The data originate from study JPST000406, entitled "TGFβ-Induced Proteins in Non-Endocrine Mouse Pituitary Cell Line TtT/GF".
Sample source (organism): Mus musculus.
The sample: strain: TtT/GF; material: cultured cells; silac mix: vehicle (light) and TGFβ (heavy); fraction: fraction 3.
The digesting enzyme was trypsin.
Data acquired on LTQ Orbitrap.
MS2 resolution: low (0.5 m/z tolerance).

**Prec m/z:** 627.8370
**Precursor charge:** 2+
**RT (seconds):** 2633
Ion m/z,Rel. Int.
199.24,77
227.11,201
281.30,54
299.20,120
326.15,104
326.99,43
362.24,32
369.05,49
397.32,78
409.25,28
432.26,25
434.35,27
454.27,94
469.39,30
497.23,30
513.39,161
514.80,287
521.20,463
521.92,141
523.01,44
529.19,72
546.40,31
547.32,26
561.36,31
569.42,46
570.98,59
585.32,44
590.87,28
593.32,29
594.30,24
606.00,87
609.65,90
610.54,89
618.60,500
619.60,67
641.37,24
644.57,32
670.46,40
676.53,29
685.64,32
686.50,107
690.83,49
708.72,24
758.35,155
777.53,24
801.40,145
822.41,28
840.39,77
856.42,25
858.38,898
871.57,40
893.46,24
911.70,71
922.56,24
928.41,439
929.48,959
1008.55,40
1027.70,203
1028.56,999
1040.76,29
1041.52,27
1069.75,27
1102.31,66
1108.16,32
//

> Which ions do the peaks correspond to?
a2 (199.24); b2 (227.11); b3 (326.15); b4 (397.32); y4 or b5 (454.27); y10²⁺ (514.80); b6 (569.42); y5 (585.32); p-H2O²⁺ (618.60); b7 (670.46); y6 (686.50); y7 or b8 (801.40); y8-H2O (840.39); y8 (858.38); y9 (929.48); y10 (1028.56)

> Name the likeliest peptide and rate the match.
ILVAGDTMDSVK[Label:13C(6)], firm